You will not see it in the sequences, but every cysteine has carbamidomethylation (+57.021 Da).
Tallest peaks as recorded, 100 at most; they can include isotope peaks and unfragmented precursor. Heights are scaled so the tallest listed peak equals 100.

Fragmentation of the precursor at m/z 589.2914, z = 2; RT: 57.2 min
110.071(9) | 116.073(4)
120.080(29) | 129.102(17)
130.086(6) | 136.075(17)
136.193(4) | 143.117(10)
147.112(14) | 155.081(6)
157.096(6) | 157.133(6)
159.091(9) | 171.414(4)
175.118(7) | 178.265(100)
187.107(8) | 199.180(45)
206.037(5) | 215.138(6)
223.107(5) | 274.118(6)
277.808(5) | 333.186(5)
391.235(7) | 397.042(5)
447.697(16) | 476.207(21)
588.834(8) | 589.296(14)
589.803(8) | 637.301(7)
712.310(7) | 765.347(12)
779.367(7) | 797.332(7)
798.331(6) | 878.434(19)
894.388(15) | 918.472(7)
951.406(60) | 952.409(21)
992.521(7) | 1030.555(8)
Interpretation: LLGPCMDIMK - 99%
Modifications: only the fixed ones
Cleavages seen: 6 of 9
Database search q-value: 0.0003
Protein match: cAMP-dependent protein kinase type II-alpha regulatory subunit (PRKAR2A, A0A096N538)
Residues: 353-362
Observed mass: 1176.568 Da
Order taken from the database: M6-D7, I8-M9
Ion assignments: 147.11 = y1 +K, 391.24 = y3 +IM, 637.30 = y5 +MD, 797.33 = y6 +C, 894.39 = y7 +P, 447.70 = y7(2+), 951.41 = y8 +G, 476.21 = y8(2+), 129.10 = y1-H2O, 130.09 = y1-NH3, 199.18 = a2, 798.33 = y6 isotope, 952.41 = y8 isotope

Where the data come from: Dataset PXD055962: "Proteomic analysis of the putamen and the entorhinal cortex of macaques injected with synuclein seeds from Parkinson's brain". Putamen and entorhinal cortex patches lysed in RIPA; 5 µg protein short SDS-PAGE, in-gel trypsin digestion, peptide extraction; label-free LC-MS/MS on Orbitrap Fusion Lumos. The digesting enzyme was trypsin. Acquisition: HCD on Orbitrap Fusion Lumos.